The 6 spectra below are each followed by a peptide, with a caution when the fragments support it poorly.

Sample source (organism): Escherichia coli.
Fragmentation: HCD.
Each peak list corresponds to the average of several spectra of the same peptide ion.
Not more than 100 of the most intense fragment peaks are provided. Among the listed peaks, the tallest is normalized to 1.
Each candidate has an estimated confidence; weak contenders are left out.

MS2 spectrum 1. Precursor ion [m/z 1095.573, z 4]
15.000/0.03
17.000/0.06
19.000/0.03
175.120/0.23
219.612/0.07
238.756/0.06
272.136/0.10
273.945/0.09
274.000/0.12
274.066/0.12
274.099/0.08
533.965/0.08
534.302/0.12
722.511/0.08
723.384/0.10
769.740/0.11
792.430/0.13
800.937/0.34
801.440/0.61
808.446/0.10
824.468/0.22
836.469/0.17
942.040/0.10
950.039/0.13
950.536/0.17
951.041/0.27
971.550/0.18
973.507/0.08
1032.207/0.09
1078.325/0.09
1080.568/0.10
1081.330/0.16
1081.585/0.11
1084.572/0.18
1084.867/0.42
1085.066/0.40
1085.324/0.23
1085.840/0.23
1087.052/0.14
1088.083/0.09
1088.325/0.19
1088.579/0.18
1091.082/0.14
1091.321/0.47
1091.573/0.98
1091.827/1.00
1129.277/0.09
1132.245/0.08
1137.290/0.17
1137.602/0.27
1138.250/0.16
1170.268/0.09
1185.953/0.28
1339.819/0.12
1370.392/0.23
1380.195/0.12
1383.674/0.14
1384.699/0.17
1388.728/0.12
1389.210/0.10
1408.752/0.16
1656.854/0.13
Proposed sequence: RDVKPVESRPASPFENTAPARPTSSTATAATSKPVTSVASGPR (confidence 60%)
What each peak is: 175.120 = y1, 272.136 = b2, 534.302 = b9(2+), 792.430 = y17-NH3(2+), 800.937 = y17(2+), 801.440 = y17(2+) isotope, 824.468 = b7, 1081.585 = y11-NH3, 1091.082 = p-H2O(4+), 1091.321 = p-NH3(4+), 1091.573 = p-NH3(4+) isotope, 1091.827 = p-NH3(4+) 2nd isotope, 1185.953 = y36(3+), 1656.854 = y34(2+)

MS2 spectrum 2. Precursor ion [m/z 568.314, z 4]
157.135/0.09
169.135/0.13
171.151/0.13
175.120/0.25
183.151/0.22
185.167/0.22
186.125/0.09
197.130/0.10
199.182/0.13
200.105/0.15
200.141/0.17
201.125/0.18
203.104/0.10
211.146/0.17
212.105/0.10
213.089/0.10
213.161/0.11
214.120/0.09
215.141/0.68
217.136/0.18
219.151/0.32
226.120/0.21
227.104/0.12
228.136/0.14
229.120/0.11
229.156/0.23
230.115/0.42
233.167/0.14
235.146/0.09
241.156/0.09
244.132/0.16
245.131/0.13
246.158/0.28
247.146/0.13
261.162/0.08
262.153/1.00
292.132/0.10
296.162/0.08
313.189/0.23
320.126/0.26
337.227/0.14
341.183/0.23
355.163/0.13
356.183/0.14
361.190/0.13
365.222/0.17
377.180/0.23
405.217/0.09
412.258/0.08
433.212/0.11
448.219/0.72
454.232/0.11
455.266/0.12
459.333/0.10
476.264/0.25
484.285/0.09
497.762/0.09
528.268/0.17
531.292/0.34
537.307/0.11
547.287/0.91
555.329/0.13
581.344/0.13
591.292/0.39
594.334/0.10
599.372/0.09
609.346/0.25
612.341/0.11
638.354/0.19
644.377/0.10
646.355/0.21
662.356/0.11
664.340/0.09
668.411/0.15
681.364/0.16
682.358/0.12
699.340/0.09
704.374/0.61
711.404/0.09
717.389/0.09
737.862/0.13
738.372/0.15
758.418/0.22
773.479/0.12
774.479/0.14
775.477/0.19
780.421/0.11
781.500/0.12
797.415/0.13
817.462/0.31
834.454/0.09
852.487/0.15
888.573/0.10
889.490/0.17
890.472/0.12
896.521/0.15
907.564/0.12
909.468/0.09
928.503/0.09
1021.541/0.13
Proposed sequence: QAIVAEVSEVAKGALSAVVADSR (confidence 98%)
Residues the ladder does not order: Q1-A2, A5-E6, S8-S16
What each peak is: 175.120 = y1, 200.105 = b2, 262.153 = y2, 296.162 = b3-NH3, 313.189 = b3, 377.180 = y3, 412.258 = b4, 448.219 = y4, 547.287 = y5, 594.334 = b6-H2O, 612.341 = b6, 646.355 = y6, 711.404 = b7, 717.389 = y7, 780.421 = y16(2+), 909.468 = b9-H2O

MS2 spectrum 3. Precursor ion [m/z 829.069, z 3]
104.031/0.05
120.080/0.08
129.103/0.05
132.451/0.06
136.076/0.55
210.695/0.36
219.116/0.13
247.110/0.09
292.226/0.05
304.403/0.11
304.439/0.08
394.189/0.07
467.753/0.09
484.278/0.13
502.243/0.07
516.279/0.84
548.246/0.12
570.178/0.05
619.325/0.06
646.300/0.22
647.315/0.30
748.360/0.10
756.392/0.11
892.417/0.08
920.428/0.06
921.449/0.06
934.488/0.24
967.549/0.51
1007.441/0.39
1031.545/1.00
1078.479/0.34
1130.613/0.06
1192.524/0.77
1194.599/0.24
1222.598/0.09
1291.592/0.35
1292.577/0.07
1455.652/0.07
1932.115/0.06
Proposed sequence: Q(-17.03)LGHEVTGSDANVYPPM(+15.99)STLLEK (confidence 90%)
Residues the ladder does not order: Q1-E5, G8-S9, P16-K23
What each peak is: 129.103 = y1-H2O, 136.076 = imm. Y, 394.189 = b8-H2O(2+), 467.753 = y8(2+), 484.278 = y9-CH4SO(2+), 516.279 = y9(2+), 548.246 = b5, 619.325 = a6, 646.300 = b13(2+), 647.315 = b6, 748.360 = b7, 892.417 = b9, 934.488 = y8, 967.549 = y9-CH4SO, 1007.441 = b10, 1031.545 = y9, 1078.479 = b11, 1130.613 = y10-CH4SO, 1192.524 = b12, 1194.599 = y10, 1291.592 = b13, 1292.577 = b13 isotope

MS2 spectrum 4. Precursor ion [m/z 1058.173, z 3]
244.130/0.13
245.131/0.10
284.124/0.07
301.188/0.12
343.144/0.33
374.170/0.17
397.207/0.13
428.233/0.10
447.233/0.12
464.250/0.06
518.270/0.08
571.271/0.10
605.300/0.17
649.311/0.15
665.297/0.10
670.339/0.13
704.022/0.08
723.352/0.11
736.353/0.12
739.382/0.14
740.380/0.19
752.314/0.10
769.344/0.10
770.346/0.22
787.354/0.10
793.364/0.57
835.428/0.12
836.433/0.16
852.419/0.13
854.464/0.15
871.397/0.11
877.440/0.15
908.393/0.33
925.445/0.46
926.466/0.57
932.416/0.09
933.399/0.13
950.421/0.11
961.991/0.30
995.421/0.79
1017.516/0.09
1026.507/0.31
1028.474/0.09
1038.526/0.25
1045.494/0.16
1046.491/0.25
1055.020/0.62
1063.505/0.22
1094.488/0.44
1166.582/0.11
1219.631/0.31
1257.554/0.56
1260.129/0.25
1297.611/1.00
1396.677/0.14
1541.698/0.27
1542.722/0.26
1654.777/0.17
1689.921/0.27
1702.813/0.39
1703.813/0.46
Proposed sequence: QSDNQTIYIPMNIIGNLYVSN(+0.98)GMSAGNTR (confidence 99%)
Residues the ladder does not order: Q1-I7, P10-I13, G15-L17, G22-M23, G26-R29
What each peak is: 343.144 = int(PMN), 447.233 = y4, 518.270 = y5, 605.300 = y6, 769.344 = b7-H2O, 787.354 = b7, 793.364 = y8, 908.393 = y9, 932.416 = b8-H2O, 933.399 = b8-NH3, 950.421 = b8, 995.421 = y10, 1045.494 = b9-H2O, 1046.491 = b9-NH3, 1063.505 = b9, 1094.488 = y11, 1257.554 = y12, 1541.698 = y15, 1542.722 = y15 isotope, 1654.777 = y16

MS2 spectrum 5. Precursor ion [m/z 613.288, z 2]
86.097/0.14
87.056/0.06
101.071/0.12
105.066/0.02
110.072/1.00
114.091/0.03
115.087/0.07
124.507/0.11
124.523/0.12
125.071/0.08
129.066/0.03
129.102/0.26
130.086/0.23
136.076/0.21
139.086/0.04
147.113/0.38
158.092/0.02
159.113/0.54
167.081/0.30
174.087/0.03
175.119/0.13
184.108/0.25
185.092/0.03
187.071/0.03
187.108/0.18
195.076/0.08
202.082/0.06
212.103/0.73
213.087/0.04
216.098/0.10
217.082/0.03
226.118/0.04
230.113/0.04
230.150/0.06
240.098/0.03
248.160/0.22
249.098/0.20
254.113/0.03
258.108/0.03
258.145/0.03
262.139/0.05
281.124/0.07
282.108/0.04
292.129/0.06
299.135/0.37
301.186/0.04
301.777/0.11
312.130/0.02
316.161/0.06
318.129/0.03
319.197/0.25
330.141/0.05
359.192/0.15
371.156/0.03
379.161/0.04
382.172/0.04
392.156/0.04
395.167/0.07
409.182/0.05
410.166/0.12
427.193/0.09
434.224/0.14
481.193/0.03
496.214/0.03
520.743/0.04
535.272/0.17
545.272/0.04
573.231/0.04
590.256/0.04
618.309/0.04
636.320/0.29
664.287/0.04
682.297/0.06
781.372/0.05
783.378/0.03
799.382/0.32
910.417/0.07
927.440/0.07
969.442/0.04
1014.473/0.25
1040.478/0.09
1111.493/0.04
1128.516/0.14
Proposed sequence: PNSQYTTDATK (confidence 99%)
Residues the ladder does not order: none
What each peak is: 87.056 = imm. N, 101.071 = imm. Q, 129.102 = y1-H2O, 130.086 = y1-NH3, 136.076 = imm. Y, 147.113 = y1, 174.087 = int(NS-CO), 184.108 = a2, 187.071 = int(DA), 195.076 = b2-NH3, 202.082 = int(NS), 212.103 = b2, 216.098 = int(SQ), 217.082 = int(TD), 230.150 = y2-H2O, 248.160 = y2, 281.124 = b3-H2O, 282.108 = b3-NH3, 292.129 = int(QY), 299.135 = b3, 301.186 = y3-H2O, 312.130 = int(NSQ-H2O), 318.129 = int(TTD), 319.197 = y3, 330.141 = int(NSQ), 379.161 = int(SQY), 409.182 = b4-H2O, 410.166 = b4-NH3, 427.193 = b4, 434.224 = y4, 481.193 = int(YTTD), 535.272 = y5, 573.231 = b5-NH3, 590.256 = b5, 618.309 = y6-H2O, 636.320 = y6, 781.372 = y7-H2O, 799.382 = y7, 910.417 = y8-NH3, 927.440 = y8, 1014.473 = y9, 1111.493 = y10-NH3, 1128.516 = y10

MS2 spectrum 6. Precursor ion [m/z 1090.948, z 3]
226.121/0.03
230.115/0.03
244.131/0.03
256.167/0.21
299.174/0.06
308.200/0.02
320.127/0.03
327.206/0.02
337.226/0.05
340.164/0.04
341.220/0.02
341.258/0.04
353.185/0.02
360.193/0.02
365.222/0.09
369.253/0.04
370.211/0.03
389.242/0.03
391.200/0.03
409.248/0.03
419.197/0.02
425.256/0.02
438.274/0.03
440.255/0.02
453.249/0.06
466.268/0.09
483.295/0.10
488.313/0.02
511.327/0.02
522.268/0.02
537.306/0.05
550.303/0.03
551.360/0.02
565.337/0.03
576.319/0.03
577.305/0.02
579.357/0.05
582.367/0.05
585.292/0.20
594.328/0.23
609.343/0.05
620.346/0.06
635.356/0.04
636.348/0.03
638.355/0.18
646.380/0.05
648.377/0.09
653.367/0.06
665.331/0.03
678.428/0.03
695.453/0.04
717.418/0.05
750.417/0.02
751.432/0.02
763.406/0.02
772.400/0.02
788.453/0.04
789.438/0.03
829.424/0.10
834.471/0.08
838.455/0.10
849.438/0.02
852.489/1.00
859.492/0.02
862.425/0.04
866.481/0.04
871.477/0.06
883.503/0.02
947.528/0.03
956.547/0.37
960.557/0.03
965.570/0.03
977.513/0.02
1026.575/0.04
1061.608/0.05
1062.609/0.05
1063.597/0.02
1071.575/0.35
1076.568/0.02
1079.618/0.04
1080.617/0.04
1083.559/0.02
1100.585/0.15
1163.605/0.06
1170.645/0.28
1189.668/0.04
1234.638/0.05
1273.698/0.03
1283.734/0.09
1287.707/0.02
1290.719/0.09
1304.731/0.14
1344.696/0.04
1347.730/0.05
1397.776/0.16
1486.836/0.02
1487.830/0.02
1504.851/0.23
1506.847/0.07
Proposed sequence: Q(-17.03)NDQIDVLLAKGVKALAINLVDPAAAGTVIEK (confidence 90%)
Residues the ladder does not order: Q1-K14, A15-I18, G27-T28, I30-K32
What each peak is: 230.115 = int(AGT), 256.167 = int(ALA), 299.174 = int(AIN), 327.206 = int(NLV), 341.220 = int(INL), 369.253 = int(ALAI), 389.242 = y3, 488.313 = y4, 577.305 = y12-NH3(2+), 646.380 = y6, 717.418 = y7, 788.453 = y8, 859.492 = y9, 883.503 = y18(2+), 956.547 = y10, 1071.575 = y11, 1170.645 = y12, 1283.734 = y13, 1304.731 = b26-NH3(2+), 1397.776 = y14, 1487.830 = b14-H2O